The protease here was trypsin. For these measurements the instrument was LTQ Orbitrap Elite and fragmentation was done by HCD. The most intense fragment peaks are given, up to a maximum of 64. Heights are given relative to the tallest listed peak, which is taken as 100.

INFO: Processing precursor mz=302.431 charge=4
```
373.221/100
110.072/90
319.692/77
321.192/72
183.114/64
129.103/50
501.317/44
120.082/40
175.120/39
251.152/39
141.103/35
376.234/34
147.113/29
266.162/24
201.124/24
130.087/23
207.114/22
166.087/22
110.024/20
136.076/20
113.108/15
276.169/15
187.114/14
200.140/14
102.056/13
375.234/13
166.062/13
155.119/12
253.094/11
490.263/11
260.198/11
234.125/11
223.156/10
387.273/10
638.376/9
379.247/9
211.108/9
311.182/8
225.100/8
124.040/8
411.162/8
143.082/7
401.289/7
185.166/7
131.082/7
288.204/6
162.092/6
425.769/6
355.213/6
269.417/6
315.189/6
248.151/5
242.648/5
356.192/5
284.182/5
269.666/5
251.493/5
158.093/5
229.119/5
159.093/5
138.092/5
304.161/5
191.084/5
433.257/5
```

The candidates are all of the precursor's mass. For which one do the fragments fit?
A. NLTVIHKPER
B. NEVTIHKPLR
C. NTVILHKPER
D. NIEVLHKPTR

Answer: D

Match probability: 0.99
Interpreted peaks:
102.06  imm(E)
110.07  imm(H)
158.09  y1-17
175.12  y1
187.11  y3^2+
200.14  a2
211.11  b2-17
242.65  y4-17^2+
276.17  y2
284.18  y7^3+
311.18  b8^3+
319.69  y5^2+
355.21  y3-18
356.19  y3-17
373.22  y3
376.23  y6^2+
379.25  internal LHK
425.77  y7^2+
501.32  y4
638.38  y5